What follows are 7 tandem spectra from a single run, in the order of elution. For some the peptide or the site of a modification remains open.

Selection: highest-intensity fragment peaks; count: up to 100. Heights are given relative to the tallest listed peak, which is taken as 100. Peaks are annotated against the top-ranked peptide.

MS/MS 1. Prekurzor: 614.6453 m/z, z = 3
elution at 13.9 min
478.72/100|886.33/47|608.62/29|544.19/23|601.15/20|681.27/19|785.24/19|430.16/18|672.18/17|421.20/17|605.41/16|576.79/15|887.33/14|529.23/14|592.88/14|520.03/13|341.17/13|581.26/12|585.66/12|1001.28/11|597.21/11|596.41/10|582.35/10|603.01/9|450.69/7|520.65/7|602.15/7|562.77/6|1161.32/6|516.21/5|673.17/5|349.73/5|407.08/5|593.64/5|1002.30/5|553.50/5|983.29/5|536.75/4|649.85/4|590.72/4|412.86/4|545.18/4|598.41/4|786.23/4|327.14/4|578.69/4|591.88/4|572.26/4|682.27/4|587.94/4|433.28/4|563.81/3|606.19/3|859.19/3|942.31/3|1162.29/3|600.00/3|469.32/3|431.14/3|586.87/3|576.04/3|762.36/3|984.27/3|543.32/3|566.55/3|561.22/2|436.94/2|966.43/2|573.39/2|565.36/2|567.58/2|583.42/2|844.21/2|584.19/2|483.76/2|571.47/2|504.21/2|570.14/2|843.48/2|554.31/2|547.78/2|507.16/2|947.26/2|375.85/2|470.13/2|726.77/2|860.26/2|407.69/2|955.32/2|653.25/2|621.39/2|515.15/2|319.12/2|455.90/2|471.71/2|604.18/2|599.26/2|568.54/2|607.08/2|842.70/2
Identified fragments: [(478.72, "b6 2+"), (886.33, "y9"), (608.62, "prec-H2O 3+"), (544.19, "b3"), (601.15, "y6"), (681.27, "b4"), (785.24, "y8"), (672.18, "y7"), (421.20, "b5 2+"), (576.79, "b8-H2O 2+"), (887.33, "y9 13C"), (529.23, "b7 2+"), (520.03, "b7-H2O 2+"), (341.17, "b4 2+"), (581.26, "y11 2+"), (585.66, "b8 2+"), (1001.28, "y10"), (602.15, "y6 13C"), (1161.32, "y11"), (516.21, "a3"), (673.17, "y7 13C"), (1002.30, "y10 13C"), (649.85, "y12 2+"), (545.18, "b3 13C"), (786.23, "y8 13C"), (682.27, "b4 13C"), (1162.29, "y11 13C"), (762.36, "b12 2+"), (504.21, "y5")]
Possible sequences:
- (tmt)-SNIHC(cam)N(deam)TIAPNAGSR, 98%
Share of listed intensity explained: 62%

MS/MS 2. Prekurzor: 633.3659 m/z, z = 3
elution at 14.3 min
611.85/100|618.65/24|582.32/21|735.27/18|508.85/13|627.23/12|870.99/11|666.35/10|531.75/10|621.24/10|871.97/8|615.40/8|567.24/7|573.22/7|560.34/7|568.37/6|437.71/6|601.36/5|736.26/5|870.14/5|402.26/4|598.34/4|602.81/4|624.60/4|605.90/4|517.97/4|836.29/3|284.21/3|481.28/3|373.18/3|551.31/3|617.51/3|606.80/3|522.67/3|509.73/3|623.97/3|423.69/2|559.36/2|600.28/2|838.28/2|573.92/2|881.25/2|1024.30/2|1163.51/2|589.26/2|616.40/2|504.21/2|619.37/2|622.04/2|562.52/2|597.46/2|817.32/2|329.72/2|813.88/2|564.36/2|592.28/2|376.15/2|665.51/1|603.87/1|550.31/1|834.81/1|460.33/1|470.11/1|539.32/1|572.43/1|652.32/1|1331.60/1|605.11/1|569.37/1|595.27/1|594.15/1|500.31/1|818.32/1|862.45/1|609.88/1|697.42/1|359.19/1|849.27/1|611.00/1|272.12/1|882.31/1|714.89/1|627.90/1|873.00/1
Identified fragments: [(611.85, "y12-H2O 2+"), (582.32, "b7 2+"), (735.27, "y7"), (627.23, "prec-H2O 3+"), (666.35, "b9 2+"), (531.75, "b6 2+"), (621.24, "y12 2+ or y6-NH3"), (567.24, "y5"), (736.26, "y7 13C"), (836.29, "y8"), (284.21, "y5 2+"), (481.28, "b5 2+"), (373.18, "y3"), (559.36, "a1"), (1163.51, "b7")]
Possible sequences:
- (tmt)-K(tmt)ASESTTPAPPTPR, 99%
Share of listed intensity explained: 50%

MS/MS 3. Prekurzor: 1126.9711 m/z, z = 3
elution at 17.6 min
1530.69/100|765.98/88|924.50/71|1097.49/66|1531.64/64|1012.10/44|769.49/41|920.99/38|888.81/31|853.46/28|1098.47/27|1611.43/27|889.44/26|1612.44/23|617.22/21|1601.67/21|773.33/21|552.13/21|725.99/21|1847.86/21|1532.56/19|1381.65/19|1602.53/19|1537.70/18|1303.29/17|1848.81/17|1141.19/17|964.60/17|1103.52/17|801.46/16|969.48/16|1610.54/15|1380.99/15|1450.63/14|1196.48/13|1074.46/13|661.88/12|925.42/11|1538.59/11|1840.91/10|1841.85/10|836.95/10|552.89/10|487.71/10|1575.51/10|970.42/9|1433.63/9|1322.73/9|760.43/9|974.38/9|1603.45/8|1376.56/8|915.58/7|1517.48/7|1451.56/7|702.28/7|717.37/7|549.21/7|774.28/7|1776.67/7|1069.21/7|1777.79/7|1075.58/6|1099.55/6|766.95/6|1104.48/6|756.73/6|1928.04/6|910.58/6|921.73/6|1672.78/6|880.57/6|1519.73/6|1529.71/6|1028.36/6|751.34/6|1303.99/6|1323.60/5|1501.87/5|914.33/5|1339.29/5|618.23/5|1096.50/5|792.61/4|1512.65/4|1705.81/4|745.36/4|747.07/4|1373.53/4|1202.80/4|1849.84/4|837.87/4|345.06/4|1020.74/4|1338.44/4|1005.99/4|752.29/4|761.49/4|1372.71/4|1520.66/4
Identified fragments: [(1530.69, "y11"), (765.98, "y11 2+"), (924.50, "b14 2+"), (1097.49, "b6"), (1531.64, "y11 13C"), (1012.10, "y24 3+"), (769.49, "b10 2+"), (920.99, "y15 2+"), (888.81, "b13 2+"), (853.46, "b12 2+"), (1098.47, "b6 13C"), (617.22, "y4"), (1601.67, "y12"), (773.33, "b3"), (552.13, "y6 2+ or y13-H2O 3+"), (725.99, "b9 2+"), (1847.86, "b14"), (1381.65, "b21 2+"), (1602.53, "y12 13C"), (1537.70, "b10"), (1303.29, "y22 2+"), (1848.81, "b14 13C"), (1141.19, "y19 2+"), (964.60, "y16 2+"), (1103.52, "y6"), (801.46, "y12 2+"), (969.48, "b5"), (1450.63, "b9"), (1196.48, "y20-NH3 2+ or y20-H2O 2+"), (661.88, "b8 2+"), (1538.59, "b10 13C"), (1840.91, "y15"), (1841.85, "y15 13C"), (836.95, "y13 2+ or y21 3+"), (487.71, "y5 2+"), (970.42, "b5 13C"), (1433.63, "y10"), (1322.73, "b8"), (974.38, "y5"), (1376.56, "y9"), (1517.48, "y24 2+"), (1451.56, "b9 13C"), (702.28, "b2"), (549.21, "b6 2+"), (774.28, "b3 13C"), (1104.48, "y6 13C"), (1672.78, "y13"), (1519.73, "b10-H2O"), (1028.36, "y17 2+"), (1323.60, "b8 13C"), (1501.87, "b24 2+"), (618.23, "y4 13C"), (1512.65, "y11-H2O"), (1705.81, "b12"), (745.36, "a3"), (345.06, "b1")]
Possible sequences:
- (tmt)-DK(tmt)APVQPQQSPAAAPGGTDEK(tmt)PSGK(tmt) isolated at M+1, 99%
Share of listed intensity explained: 76%

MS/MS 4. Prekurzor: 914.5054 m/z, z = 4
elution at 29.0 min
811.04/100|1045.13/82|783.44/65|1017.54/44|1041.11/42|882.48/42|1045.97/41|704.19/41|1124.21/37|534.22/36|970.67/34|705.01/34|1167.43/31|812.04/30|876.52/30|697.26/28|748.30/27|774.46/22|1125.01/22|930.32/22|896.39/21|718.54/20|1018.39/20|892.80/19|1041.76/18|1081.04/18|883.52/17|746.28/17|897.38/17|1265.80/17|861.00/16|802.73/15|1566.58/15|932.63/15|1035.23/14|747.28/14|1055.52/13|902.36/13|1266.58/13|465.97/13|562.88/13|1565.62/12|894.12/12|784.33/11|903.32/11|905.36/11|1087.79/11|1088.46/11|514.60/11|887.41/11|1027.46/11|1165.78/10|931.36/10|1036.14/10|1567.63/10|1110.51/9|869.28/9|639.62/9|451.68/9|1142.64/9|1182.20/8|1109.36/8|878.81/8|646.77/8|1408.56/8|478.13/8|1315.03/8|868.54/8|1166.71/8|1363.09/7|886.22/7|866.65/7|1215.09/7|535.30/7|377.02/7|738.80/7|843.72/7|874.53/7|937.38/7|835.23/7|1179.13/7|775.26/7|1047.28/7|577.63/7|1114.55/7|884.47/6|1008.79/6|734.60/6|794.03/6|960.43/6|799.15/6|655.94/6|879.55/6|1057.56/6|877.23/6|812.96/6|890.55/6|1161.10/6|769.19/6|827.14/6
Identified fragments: [(1045.13, "b19 2+ or y17 2+"), (783.44, "b14 2+ or y12 2+"), (1041.11, "b28 3+"), (704.19, "b12 2+"), (1124.21, "y19 2+ or b9"), (534.22, "y3"), (970.67, "b26 3+"), (930.32, "b7"), (896.39, "b16 2+"), (1081.04, "y18 2+"), (746.28, "y5"), (1055.52, "y8"), (902.36, "a7"), (465.97, "b7 2+"), (562.88, "b9 2+"), (1565.62, "b14 or y12"), (1027.46, "b8"), (931.36, "b7 13C"), (1182.20, "y20 2+"), (1109.36, "b20 2+"), (646.77, "b11 2+"), (1363.09, "y24 2+"), (535.30, "y3 13C")]
Possible sequences:
- (tmt)-TARPFGAPPPADSAPQQNGQP(ox)LRPLVPDASK(tmt), 35%
- (tmt)-TARPFGAPPPADSAP(ox)QQNGQPLRPLVPDASK(tmt), 20%
- (tmt)-TARPFGAPPPADSAPQQNGQPLRP(ox)LVPDASK(tmt), 5%
- other, 40%
Too few site-determining ions to place the modification firmly.

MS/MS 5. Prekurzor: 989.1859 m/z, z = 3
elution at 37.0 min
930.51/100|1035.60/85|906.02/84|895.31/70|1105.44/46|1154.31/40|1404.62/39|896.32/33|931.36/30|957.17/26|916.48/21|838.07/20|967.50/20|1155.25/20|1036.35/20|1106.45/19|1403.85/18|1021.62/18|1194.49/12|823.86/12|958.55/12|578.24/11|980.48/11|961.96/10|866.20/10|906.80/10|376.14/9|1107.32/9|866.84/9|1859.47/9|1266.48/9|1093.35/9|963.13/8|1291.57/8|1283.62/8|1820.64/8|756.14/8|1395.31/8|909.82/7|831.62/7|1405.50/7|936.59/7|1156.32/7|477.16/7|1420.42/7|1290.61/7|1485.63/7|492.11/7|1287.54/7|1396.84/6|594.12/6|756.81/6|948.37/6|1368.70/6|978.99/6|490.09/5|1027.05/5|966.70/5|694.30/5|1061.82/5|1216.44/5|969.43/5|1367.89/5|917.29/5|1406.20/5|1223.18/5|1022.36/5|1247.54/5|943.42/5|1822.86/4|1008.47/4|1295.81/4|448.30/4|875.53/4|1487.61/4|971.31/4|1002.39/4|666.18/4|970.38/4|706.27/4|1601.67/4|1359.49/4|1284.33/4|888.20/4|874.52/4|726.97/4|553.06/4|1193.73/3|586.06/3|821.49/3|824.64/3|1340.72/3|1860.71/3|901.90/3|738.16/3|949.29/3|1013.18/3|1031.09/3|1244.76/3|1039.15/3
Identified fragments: [(930.51, "b11 2+"), (1035.60, "b13 2+"), (906.02, "y12 2+"), (895.31, "y6"), (1105.44, "y8"), (1154.31, "b7"), (896.32, "y6 13C"), (838.07, "b9 2+"), (1155.25, "b7 13C"), (1106.45, "y8 13C"), (1194.49, "b16 2+"), (578.24, "y3"), (866.20, "b10 2+"), (376.14, "y1"), (1266.48, "y17 2+"), (1093.35, "y15 2+"), (477.16, "y2"), (1290.61, "y10"), (594.12, "b3"), (978.99, "b12 2+"), (1008.47, "y7"), (1013.18, "y14 2+")]
Possible sequences:
- (tmt)-GFC(cam)WC(cam)VDK(tmt)YGQPLPGYTTK(tmt) isolated at M+1, 90%
Share of listed intensity explained: 51%

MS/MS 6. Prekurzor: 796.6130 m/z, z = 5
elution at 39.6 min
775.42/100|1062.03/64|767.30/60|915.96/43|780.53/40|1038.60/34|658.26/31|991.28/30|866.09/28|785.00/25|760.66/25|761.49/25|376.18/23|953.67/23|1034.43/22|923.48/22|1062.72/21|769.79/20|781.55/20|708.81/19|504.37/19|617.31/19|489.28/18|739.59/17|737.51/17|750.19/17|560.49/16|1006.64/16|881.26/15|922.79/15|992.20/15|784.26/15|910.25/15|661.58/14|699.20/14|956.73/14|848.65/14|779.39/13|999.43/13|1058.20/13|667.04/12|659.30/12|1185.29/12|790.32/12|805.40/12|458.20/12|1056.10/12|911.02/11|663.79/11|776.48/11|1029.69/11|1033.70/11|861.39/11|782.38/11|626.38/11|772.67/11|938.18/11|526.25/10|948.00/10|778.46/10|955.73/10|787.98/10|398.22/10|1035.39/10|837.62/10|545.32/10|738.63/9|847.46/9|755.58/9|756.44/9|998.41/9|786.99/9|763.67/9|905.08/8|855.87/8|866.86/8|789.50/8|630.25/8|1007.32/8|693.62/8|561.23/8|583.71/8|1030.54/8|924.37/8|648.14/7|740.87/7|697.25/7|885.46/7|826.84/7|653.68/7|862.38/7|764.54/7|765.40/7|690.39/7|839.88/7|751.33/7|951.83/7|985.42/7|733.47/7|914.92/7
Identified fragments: [(658.26, "b4"), (376.18, "y1"), (848.65, "y3"), (659.30, "b4 13C"), (458.20, "b2"), (545.32, "b3")]
Possible sequences:
- (tmt)-LDSLHPDLIYNVSWNHN(deam)GSLFC(cam)SAC(cam)K(tmt)DK(tmt), 45%
- (tmt)-LDSLHPDLIYNVSWNHNGSLFC(cam)SAC(cam)K(tmt)DK(tmt) isolated at M+1, 25%
- (tmt)-LDSLHPDLIYNVSWN(deam)HNGSLFC(cam)SAC(cam)K(tmt)DK(tmt), 15%
- (tmt)-LDSLHPDLIYN(deam)VSWNHNGSLFC(cam)SAC(cam)K(tmt)DK(tmt), 5%

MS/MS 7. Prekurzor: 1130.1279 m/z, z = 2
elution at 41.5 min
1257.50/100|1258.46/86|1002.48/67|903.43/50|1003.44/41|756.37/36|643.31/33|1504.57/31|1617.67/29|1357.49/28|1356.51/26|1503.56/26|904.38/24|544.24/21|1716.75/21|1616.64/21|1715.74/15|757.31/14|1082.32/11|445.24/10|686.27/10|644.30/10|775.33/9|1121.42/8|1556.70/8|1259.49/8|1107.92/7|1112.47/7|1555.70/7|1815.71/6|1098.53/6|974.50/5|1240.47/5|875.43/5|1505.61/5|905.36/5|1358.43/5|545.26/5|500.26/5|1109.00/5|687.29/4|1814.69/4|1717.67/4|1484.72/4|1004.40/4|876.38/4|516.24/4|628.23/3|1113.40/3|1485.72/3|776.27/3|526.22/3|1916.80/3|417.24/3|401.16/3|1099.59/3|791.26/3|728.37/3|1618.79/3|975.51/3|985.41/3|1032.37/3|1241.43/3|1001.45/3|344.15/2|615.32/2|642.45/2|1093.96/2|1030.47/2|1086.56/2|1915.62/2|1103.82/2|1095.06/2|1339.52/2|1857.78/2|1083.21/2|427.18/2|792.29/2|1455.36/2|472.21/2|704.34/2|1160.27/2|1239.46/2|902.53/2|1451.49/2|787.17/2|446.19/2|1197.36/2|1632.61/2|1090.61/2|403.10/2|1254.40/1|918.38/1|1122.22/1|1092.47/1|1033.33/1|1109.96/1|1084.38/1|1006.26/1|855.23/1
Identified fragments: [(1257.50, "y10"), (1258.46, "y10 13C"), (1002.48, "b7"), (903.43, "b6"), (1003.44, "b7 13C"), (756.37, "b5"), (643.31, "b4"), (1356.51, "y11"), (1503.56, "y12"), (904.38, "y7"), (544.24, "b3"), (1616.64, "y13"), (1715.74, "y14"), (445.24, "b2"), (686.27, "y5-H2O"), (644.30, "b4 13C"), (775.33, "y6"), (1556.70, "b12 13C"), (1555.70, "b12"), (974.50, "a7"), (1240.47, "y10-NH3"), (875.43, "a6"), (905.36, "y7 13C"), (545.26, "b3 13C"), (1484.72, "b11"), (516.24, "a3"), (776.27, "y6 13C"), (526.22, "b3-H2O"), (417.24, "a2"), (1099.59, "b8"), (728.37, "a5"), (985.41, "b7-NH3"), (1032.37, "y8"), (1241.43, "y10-NH3 13C"), (344.15, "b1"), (615.32, "a4"), (1339.52, "y11-NH3"), (427.18, "b2-H2O"), (704.34, "y5"), (1239.46, "y10-H2O"), (446.19, "b2 13C"), (403.10, "y3"), (1033.33, "y8 13C")]
Possible sequences:
- (tmt)-NTVVLFVPQQEAW(ox)VVER, 70%
- other, 30%

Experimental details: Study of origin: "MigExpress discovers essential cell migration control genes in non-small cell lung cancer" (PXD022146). The biological source of the sample is Homo sapiens. Proteomes of 54 non-small cell lung cancer cell lines, classed by measured migration speed, were profiled to find genes whose expression differs between fast- and slow-migrating cells. Cell lines were multiplexed with TMT10plex together with a pooled reference, and each plex was fractionated before LC-MS. The sample: material: cultured cells (cell lysate); medium: RPMI with 10% FBS. The sample was digested using trypsin. Note that the data were acquired on Orbitrap Fusion Lumos with CID fragmentation. Fragments were measured at unit resolution, so match them within 0.5 m/z.